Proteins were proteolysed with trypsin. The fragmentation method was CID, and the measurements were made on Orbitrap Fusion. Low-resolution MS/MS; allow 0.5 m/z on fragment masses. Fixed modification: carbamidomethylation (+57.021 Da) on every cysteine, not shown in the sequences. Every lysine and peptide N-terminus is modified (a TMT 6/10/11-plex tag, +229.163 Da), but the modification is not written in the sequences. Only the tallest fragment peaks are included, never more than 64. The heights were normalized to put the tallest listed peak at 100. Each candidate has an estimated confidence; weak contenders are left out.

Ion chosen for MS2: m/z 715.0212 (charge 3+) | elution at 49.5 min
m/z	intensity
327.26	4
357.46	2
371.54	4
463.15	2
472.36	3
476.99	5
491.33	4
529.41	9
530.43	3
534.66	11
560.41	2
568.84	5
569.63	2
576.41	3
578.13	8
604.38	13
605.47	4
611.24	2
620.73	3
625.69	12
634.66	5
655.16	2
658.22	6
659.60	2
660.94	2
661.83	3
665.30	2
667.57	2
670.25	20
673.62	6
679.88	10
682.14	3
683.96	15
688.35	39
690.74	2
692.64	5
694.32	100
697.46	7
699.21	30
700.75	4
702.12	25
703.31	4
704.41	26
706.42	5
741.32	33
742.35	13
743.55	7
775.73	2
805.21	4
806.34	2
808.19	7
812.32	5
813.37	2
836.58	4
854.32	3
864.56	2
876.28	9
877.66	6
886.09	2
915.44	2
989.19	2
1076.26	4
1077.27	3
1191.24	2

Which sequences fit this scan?
CTLHPNDSLAM(ox)EGPLSR, 99%

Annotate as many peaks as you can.
463.15	a2
472.36	y4
491.33	b2
529.41	y5
530.43	y5 isotope
534.66	b7++
578.13	b8++
604.38	b3
605.47	b3 isotope
625.69	b9-H2O++ or b9-NH3++
658.22	y6
670.25	b10++
702.12	y13++
741.32	b4
742.35	b4 isotope
805.21	y7
806.34	y7 isotope
876.28	y8
877.66	y16++